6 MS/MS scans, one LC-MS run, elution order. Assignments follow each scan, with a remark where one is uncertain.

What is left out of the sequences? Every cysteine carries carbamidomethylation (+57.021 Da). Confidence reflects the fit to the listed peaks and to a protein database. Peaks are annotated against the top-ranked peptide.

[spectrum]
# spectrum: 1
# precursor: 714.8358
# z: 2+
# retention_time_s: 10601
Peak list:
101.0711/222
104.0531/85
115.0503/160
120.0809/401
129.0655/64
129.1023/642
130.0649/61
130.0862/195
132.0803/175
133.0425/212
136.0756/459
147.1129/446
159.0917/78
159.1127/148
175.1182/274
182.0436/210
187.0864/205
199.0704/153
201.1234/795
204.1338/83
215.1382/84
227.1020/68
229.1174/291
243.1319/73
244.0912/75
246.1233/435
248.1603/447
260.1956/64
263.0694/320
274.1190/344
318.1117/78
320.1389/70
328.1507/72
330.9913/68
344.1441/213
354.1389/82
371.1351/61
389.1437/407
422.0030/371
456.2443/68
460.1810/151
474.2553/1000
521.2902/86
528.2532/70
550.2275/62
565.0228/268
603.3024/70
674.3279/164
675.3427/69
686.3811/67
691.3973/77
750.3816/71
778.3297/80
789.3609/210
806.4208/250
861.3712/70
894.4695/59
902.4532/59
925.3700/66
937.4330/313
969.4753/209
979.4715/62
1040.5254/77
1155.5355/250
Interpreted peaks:
147.1129	y1 +K
521.2902	y5
691.3973	y7 +GL
806.4208	y8 +N(deam)
969.4753	y9 +Y
1040.5254	y10 +A
1155.5355	y11 +D
274.1190	b2 +SW
389.1437	b3 +D
460.1810	b4 +A
129.1023	y1-18
130.0862	y1-17
371.1351	b3-18
246.1233	a2
136.0756	imm(Y)
159.0917	imm(W)
Best candidate: SWDAYN(deam)GLSSTVK
Confidence in the match: secure, 98%
Molecular formula: C63H93N15O23
Cleavages seen: 7 of 12
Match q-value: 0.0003
Precursor neutral mass: 1427.657 Da

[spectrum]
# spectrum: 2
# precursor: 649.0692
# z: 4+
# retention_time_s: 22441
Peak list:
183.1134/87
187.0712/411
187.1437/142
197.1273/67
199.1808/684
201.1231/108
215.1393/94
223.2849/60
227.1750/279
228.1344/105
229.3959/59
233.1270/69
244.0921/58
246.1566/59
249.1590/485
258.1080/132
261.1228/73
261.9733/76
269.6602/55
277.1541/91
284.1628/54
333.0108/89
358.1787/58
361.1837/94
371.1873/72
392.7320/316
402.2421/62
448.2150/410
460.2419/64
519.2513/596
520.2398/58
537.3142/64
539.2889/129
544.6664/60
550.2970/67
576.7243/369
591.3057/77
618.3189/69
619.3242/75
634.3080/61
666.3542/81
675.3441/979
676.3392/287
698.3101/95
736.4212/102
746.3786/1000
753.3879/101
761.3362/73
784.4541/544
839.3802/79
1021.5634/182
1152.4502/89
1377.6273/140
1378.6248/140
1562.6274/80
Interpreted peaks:
361.1837	y3 +GER
448.2150	y4 +S
519.2513	y5 +A
618.3189	y6 +V
675.3441	y7 +G
746.3786	y8 +A
227.1750	b2 +II
1377.6273	b12
199.1808	a2
183.1134	int TV-18
187.0712	int EG
187.1437	int IT-28
197.1273	int IT-18
201.1231	int TV
215.1393	int IT
228.1344	int GGL
244.0921	int EGG
258.1080	int GEA
619.3242	y6 isotope
1378.6248	b12 isotope
Best candidate: IITVEDHYYEGGLGEAVAGVASGER picked at isotope +1
Confidence in the match: probable, 90%
Molecular formula: C113H174N30O40
Cleavages seen: 8 of 24
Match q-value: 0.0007
Precursor neutral mass: 2592.248 Da (M+1 peak)

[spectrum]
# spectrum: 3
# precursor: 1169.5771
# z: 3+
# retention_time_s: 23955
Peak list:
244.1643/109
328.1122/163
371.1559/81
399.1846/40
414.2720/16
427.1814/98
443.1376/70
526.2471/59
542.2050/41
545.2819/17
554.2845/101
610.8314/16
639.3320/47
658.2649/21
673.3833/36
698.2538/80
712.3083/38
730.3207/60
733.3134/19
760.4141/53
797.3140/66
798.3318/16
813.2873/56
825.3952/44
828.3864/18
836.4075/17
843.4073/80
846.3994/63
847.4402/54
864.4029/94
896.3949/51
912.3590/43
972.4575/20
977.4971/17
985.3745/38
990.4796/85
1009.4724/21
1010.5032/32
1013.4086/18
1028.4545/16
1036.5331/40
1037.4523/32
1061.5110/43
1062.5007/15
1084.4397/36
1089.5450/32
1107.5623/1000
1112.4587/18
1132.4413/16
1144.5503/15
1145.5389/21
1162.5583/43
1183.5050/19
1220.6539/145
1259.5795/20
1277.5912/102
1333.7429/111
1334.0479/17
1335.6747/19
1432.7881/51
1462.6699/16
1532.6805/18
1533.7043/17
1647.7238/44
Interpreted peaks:
244.1643	y2 +PK
414.2720	y4 +GL
673.3833	y7 +GTT
760.4141	y8 +S
847.4402	y9 +S
1010.5032	y10 +Y
1107.5623	y11 +P
554.2845	y11(2+)
1220.6539	y12 +I
610.8314	y12(2+)
1333.7429	y13 +L
1432.7881	y14 +V
730.3207	b7
843.4073	b8 +L
990.4796	b9 +F
1061.5110	b10 +A
1162.5583	b11 +T
1277.5912	b12 +D
1532.6805	b15 +PSA
1647.7238	b16 +D
1089.5450	y11-18
545.2819	y11-18(2+)
712.3083	b7-18
825.3952	b8-18
972.4575	b9-18
1144.5503	b11-18
1259.5795	b12-18
328.1122	int DPD
371.1559	int DPSA
427.1814	int PDDV
443.1376	int DPDD
526.2471	int PDDVV
639.3320	int PDDVVL
Best candidate: LLEDDGSLFATDPSADPDDVVLIPYSSGTTGLPK picked at isotope +1
Confidence in the match: secure, 99%
Molecular formula: C155H241N35O57
Cleavages seen: 18 of 33
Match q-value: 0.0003
Precursor neutral mass: 3505.709 Da (M+1 peak)

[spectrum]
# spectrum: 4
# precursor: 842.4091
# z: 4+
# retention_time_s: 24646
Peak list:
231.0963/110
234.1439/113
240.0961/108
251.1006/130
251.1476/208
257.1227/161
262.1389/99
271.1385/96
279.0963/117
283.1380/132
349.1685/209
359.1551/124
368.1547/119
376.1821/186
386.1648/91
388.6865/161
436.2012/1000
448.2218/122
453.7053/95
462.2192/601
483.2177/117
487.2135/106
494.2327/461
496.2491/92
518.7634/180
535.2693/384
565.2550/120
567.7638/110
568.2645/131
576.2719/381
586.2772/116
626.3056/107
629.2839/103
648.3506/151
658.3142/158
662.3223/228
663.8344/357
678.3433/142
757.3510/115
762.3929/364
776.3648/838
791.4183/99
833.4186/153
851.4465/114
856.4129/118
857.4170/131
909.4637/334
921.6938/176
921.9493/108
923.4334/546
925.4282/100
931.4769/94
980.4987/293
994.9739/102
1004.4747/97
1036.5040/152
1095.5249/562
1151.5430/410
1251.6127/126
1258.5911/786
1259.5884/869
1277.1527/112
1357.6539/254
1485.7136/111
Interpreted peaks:
262.1389	y2 +DK
349.1685	y3 +S
436.2012	y4 +S
535.2693	y5 +V
648.3506	y6 +L
762.3929	y7 +N
909.4637	y8 +F
980.4987	y9 +A
1095.5249	y10 +D
1258.5911	y11 +Y
1357.6539	y12 +V
1485.7136	y13 +Q
251.1476	b2 +LH
494.2327	b5 +GGE
662.3223	b7 +PA
776.3648	b8 +N
388.6865	b8(2+)
923.4334	b9 +F
462.2192	b9(2+)
1036.5040	b10 +L
518.7634	b10(2+)
1151.5430	b11 +D
576.2719	b11(2+)
453.7053	b9-17(2+)
567.7638	b11-17(2+)
994.9739	b20-18(2+)
231.0963	int TE
251.1006	int YD-28
257.1227	int QQ
271.1385	int VGGG
279.0963	int YD
283.1380	int PAN
359.1551	int TEQ
368.1547	int EQQ-18
376.1821	int FLD
386.1648	int EQQ
487.2135	int TEQQ
658.3142	int PANFLD
568.2645	b11-17(2+) isotope
1259.5884	y11 isotope
Best candidate: LHGGEPANFLDVGGGVTEQQVYDAFNLVSSDK picked at isotope +3
Confidence in the match: probable, 90%
Other candidates: LHGGEPANFLDVGGGVTEQ(deam)QVYDAFNLVSSDK picked at isotope +2 (outside chance, 5%)
The 1 Da shift has two readings: isotope or deamidation.
Molecular formula: C148H223N39O51
Cleavages seen: 19 of 31
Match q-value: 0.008
Precursor neutral mass: 3365.607 Da (M+3 peak)

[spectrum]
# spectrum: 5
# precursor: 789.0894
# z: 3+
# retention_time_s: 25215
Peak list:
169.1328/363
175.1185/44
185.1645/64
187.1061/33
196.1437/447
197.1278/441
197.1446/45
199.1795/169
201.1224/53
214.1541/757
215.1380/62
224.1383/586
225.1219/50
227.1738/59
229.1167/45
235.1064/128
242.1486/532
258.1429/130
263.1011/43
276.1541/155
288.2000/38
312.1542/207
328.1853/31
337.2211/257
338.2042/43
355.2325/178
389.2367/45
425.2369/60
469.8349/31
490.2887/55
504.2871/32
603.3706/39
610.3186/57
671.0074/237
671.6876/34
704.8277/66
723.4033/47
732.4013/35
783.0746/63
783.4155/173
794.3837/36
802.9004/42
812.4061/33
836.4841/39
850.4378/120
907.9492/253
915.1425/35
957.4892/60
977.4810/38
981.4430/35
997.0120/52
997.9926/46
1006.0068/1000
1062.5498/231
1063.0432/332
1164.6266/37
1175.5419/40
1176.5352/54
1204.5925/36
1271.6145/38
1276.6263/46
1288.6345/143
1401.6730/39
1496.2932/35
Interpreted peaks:
276.1541	y2 +EK
389.2367	y3 +L
490.2887	y4 +T
603.3706	y5 +L
1175.5419	y9
1288.6345	y10 +L
850.4378	y14(2+)
907.9492	y15(2+) +D
957.4892	y16(2+) +V
1006.0068	y17(2+) +P
671.0074	y17(3+)
1062.5498	y18(2+) +I
242.1486	b2 +QI
355.2325	b3 +I
258.1429	y2-18
997.0120	y17-18(2+)
224.1383	b2-18
225.1219	b2-17
337.2211	b3-18
338.2042	b3-17
214.1541	a2
783.0746	precursor-18(3+)
783.4155	precursor-17(3+)
169.1328	int PV-28
197.1278	int PV
199.1795	int II-28
201.1224	int DL-28
215.1380	int LT
227.1738	int II
229.1167	int DL
312.1542	int PVD
328.1853	int VDL
425.2369	int IPVD
610.3186	int PVDLNA
1063.0432	y18(2+) isotope
1176.5352	y9 isotope
Best candidate: QIIPVDLNAILCFNELTLEK plus a sodium ion in place of a proton (+21.982 Da), site not determined
Confidence in the match: probable, 90%
Precursor neutral mass: 2364.246 Da

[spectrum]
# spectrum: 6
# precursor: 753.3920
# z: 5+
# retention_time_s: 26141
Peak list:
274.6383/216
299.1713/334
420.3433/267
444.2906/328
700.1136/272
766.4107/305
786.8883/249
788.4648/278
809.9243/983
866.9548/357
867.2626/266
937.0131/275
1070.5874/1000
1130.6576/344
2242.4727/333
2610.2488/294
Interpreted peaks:
444.2906	y4
1070.5874	y10
766.4107	y14(2+)
809.9243	y15(2+) +S
299.1713	b3 +NAI
Best candidate: NAITDEDDTIQTAIAALSSVLSADFKPSDLDVGIVR picked at isotope +2
Confidence in the match: uncertain, 60%
Precursor neutral mass: 3761.924 Da (M+2 peak)

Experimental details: Origin (species): Trichoplax sp. H2. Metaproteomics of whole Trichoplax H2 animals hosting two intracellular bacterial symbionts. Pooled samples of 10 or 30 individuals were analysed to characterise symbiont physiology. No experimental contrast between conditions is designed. The sample: material: whole animals. Protease for the digest: trypsin. Note that the data were acquired on Q Exactive with HCD fragmentation.